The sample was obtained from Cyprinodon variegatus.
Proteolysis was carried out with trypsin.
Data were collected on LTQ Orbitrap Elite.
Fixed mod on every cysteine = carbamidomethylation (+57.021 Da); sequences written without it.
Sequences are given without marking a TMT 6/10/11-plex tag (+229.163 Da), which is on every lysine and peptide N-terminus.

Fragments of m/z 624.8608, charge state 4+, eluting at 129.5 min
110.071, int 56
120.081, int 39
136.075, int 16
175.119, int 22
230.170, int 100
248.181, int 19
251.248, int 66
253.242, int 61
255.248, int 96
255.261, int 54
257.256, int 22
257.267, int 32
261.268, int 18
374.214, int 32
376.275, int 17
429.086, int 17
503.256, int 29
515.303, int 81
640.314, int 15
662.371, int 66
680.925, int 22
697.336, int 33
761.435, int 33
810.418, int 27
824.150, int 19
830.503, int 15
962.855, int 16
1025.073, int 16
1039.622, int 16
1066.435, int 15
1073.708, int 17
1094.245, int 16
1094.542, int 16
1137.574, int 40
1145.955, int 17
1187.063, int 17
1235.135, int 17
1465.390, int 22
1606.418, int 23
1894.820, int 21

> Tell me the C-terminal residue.
Arginine (R).

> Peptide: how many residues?
Peptide length = 19 residues.

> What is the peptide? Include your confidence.
IGDFVLQKPMVLGHEAAGR, almost certain

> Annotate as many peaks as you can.
110.071	immonium H
120.081	immonium F
175.119	y1
230.170	whole tag
374.214	y4
503.256	y5
515.303	b3
640.314	y6
662.371	b4
697.336	y7
761.435	b5
810.418	y8
1137.574	y11

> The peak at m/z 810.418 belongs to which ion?
That's y8 at m/z 810.418, in other words the last 8 residues (LGHEAAGR), charge 1+.

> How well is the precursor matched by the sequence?
m/z calculated: 624.8595. Resulting error: +2.1 ppm.

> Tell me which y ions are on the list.
y1, y4, y5, y6, y7, y8 and y11.

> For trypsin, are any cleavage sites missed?
No.